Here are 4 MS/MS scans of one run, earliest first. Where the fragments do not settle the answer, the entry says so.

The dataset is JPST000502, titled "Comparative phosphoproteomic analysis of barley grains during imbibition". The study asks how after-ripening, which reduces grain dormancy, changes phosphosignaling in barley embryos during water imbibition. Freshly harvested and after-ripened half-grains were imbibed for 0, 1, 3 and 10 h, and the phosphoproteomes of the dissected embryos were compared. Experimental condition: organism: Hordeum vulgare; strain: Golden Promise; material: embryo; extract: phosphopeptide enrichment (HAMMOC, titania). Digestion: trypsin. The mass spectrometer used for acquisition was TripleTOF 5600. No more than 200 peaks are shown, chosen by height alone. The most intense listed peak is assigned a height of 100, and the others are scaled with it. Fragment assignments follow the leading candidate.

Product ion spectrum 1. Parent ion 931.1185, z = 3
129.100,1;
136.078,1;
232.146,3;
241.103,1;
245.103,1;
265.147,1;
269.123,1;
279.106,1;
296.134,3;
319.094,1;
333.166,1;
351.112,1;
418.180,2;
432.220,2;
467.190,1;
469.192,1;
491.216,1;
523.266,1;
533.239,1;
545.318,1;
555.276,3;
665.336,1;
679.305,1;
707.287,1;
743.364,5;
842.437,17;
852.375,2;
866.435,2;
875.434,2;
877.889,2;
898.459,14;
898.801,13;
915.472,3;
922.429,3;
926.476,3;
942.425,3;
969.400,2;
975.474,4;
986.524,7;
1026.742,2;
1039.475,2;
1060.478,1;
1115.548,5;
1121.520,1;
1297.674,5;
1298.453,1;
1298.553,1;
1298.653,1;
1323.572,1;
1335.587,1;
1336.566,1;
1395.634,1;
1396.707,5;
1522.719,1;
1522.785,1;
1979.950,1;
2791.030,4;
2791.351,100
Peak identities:
  432.220 y4
  915.472 y8
  1115.548 y10
  1395.634 y12
  975.474 y19++
  743.364 b7
  842.437 b8
  1396.707 b15
  1297.674 y12-H3PO4
  926.476 y19-H3PO4++
  898.459 prec-H3PO4+++
  2791.351 prec
  898.801 prec-H3PO4+++ isotope
Proposed peptides:
1) AREGETVVPGGTGGKS[Phospho]LEAQQNLAEGR | 60%

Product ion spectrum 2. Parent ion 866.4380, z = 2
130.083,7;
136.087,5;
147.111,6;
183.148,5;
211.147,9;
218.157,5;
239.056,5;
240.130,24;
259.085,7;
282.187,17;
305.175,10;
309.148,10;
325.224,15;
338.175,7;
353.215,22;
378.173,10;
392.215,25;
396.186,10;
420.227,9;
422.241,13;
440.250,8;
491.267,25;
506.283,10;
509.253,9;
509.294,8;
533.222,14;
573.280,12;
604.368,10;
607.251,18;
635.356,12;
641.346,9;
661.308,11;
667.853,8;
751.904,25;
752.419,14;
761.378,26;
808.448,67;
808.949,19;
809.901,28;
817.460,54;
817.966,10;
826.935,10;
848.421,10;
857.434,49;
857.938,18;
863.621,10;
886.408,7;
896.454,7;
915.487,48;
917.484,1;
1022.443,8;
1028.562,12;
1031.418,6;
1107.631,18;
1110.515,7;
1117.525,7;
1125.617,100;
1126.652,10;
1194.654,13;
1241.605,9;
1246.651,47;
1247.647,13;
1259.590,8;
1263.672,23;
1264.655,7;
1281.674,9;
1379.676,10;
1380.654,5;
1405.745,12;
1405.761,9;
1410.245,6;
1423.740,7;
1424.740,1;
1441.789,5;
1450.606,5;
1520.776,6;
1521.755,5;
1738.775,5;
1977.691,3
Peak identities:
  147.111 y1
  392.215 y4
  604.368 y6
  915.487 y9
  1028.562 y10
  1125.617 y11
  1379.676 y13
  1521.755 y15
  761.378 y15++
  809.901 y16++
  211.147 b2
  282.187 b3
  353.215 b4
  440.250 b5
  607.251 b6
  1241.605 b12
  506.283 y10-NH3++
  1107.631 y11-H2O
  1194.654 y12-H3PO4
  1281.674 y13-H3PO4
  641.346 y13-H3PO4++
  1423.740 y15-H3PO4
  422.241 b5-H2O
  886.408 b9-H2O
  1110.515 b11-H2O
  183.148 a2
  325.224 a4
  817.460 prec-H3PO4++
  857.434 prec-H2O++
  635.356 int. PLSSHL
  817.966 prec-H3PO4++ isotope
  857.938 prec-H2O++ isotope
  1424.740 y15-H3PO4 isotope
Proposed peptides:
1) LPAASS[Phospho]PLSSHLVSSAK | 50%
2) LPAASS[Phospho]PISSHIVSSAK | 50%
The sequence fits with Ile and with Leu.

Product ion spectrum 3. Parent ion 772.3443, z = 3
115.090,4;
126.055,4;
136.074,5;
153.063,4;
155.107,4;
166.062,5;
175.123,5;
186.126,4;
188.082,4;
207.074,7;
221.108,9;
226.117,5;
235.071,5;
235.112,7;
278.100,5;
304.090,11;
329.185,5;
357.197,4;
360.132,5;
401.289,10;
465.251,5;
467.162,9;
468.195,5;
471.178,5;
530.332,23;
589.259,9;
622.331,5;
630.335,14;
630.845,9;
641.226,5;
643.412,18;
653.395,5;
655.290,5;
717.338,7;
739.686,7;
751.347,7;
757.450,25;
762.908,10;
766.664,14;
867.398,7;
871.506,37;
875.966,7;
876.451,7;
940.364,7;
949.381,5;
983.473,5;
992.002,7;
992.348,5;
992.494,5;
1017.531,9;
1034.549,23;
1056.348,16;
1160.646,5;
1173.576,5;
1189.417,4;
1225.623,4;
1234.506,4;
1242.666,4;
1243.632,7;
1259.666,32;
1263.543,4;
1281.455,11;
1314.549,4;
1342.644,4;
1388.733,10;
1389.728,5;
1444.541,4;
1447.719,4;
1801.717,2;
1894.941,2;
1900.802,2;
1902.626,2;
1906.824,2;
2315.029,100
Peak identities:
  401.289 y3
  530.332 y4
  643.412 y5
  757.450 y6
  871.506 y7
  1034.549 y8
  1259.666 y10
  630.335 y10++
  1388.733 y11
  235.071 b2
  1056.348 b8
  1281.455 b10
  641.226 b10++
  1444.541 b11
  1017.531 y8-NH3
  1242.666 y10-NH3
  992.002 y16-H3PO4++
  304.090 b3-H3PO4
  467.162 b4-H3PO4
  992.348 b8-CH4SO
  739.686 prec-H3PO4+++
  766.664 prec-NH3+++
  226.117 int. PQ
  136.074 immonium Y
  1389.728 y11 isotope
Proposed peptides:
1) M[Oxidation]SS[Phospho]YPHQEPQYNNIELIR | 85%
2) M[Oxidation]SSY[Phospho]PHQEPQYNNIELIR | 5%
3) M[Oxidation]S[Phospho]SYPHQEPQYNNIELIR | 5%
The doubt is over which residue is modified.
Calculated mass: 2314.0089 Da; Error: +0.9 ppm; Bond coverage: 9 of 17; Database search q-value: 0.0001

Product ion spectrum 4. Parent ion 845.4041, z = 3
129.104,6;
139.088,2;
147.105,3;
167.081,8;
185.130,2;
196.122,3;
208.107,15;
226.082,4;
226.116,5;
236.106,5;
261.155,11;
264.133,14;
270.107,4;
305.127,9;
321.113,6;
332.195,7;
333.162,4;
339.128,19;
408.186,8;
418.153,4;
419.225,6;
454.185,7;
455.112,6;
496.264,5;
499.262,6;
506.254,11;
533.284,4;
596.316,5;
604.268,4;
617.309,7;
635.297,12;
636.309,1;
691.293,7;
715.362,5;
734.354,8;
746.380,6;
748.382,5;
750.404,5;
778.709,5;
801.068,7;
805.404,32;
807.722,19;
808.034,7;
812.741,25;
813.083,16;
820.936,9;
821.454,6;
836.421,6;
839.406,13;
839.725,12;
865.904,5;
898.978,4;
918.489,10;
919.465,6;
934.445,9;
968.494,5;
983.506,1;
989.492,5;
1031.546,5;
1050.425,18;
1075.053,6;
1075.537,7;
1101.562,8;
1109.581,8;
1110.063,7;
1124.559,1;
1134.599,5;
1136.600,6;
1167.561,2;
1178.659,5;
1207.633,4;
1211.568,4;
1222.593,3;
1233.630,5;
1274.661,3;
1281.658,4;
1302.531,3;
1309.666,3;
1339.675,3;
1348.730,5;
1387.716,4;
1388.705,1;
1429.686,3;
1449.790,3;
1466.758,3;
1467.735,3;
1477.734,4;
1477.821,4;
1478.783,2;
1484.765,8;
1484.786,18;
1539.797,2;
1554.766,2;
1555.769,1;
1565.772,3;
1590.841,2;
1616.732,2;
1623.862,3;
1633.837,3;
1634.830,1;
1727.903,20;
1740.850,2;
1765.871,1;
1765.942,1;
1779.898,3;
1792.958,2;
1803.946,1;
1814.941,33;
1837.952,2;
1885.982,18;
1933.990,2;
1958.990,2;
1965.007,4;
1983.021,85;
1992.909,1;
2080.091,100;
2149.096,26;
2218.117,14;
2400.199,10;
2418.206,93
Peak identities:
  261.155 y2
  332.195 y3
  419.225 y4
  506.254 y5
  635.297 y6
  748.382 y7
  805.404 y8
  918.489 y9
  1136.600 y11
  1233.630 y12
  1387.716 y14
  1484.765 y15
  820.936 y16++
  1727.903 y17
  1814.941 y18
  1885.982 y19
  1983.021 y20
  2080.091 y21
  1167.561 y23++
  778.709 y23+++
  807.722 y24+++
  455.112 b4
  1050.425 b10
  1616.732 b16
  129.104 y1-H2O
  1466.758 y15-H2O
  1467.735 y15-NH3
  1623.862 y16-NH3
  898.978 y18-H2O++
  1965.007 y20-H2O
  983.506 y20-NH3++
  1031.546 y21-H2O++
  2149.096 y22-H3PO4
  1075.053 y22-H3PO4++
  270.107 b3-H2O
  454.185 b5-H3PO4
  691.293 b14-NH3++
  812.741 prec-H3PO4+++
  839.406 prec-H2O+++
  839.725 prec-NH3+++
  499.262 int. PASSR
  596.316 int. PPASSR
Proposed peptides:
1) [Acetyl]-ASSS[Phospho]PPASSRPPGPFALGLESSANK | 90%
Calculated mass: 2533.1850 Da; Error: +2.2 ppm; Bond coverage: 20 of 24